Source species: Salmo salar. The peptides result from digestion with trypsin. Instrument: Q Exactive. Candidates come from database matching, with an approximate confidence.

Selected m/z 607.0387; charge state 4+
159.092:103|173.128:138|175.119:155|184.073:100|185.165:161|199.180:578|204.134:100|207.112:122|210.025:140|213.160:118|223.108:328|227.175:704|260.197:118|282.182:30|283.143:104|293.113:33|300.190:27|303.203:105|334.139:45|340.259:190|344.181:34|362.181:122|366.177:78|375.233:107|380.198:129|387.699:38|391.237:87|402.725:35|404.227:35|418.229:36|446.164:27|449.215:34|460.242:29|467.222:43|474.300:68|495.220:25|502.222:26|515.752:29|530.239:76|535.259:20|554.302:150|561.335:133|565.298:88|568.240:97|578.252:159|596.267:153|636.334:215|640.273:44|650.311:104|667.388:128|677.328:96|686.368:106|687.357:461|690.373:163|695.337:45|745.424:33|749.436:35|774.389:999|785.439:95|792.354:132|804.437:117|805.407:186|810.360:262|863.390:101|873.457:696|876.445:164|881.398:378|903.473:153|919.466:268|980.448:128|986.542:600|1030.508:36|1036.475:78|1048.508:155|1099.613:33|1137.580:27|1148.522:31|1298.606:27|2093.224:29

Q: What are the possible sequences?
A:
1) ELHSEVDAVFSYEN(+0.98)HLYMIK - 0.99

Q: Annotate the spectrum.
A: 260.20 -> y2, 391.24 -> y3, 554.30 -> y4, 667.39 -> y5, 804.44 -> y6, 402.73 -> y6^2, 919.47 -> y7, 460.24 -> y7^2, 1048.51 -> y8, 1298.61 -> y10, 380.20 -> b3, 467.22 -> b4, 596.27 -> b5, 695.34 -> b6, 810.36 -> b7, 881.40 -> b8, 1030.51 -> y8-18, 515.75 -> y8-18^2, 362.18 -> b3-18, 449.22 -> b4-18, 578.25 -> b5-18, 677.33 -> b6-18, 792.35 -> b7-18, 863.39 -> b8-18, 366.18 -> N(+0.98)HL internal, 495.22 -> EN(+0.98)HL internal

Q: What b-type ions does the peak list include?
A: b3, b4, b5, b6, b7 and b8.

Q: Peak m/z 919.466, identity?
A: The ion y7 accounts for m/z 919.466: the last 7 residues (NHLYMIK), charge 1+.